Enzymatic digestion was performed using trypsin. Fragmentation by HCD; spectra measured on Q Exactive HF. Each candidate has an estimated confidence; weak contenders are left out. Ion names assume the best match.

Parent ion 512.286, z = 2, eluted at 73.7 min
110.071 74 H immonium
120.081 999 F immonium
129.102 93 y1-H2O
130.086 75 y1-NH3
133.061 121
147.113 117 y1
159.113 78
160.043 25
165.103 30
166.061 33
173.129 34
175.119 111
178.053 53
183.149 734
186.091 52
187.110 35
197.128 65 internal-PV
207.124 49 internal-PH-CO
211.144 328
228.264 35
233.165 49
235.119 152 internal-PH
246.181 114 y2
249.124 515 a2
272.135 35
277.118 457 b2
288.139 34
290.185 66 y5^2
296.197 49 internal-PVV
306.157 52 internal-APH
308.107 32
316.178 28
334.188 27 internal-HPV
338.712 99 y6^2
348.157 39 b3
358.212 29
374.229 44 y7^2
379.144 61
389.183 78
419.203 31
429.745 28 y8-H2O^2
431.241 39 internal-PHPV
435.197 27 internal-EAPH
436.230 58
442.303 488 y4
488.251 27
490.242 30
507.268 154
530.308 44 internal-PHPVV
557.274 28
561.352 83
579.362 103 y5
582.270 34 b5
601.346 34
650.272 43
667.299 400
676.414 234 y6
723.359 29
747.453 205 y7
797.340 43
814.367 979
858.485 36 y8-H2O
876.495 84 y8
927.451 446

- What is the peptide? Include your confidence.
  FEAPHPVVK
Match confidence: high, 99%

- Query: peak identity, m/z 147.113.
  m/z 147.113: y1, the last residue (K), charge 1+.

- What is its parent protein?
  Apolipophorins (LOC112453878, A0A6J1PMU0, Temnothorax curvispinosus), residues 279 to 287 (other genes whose proteins hold it: 1).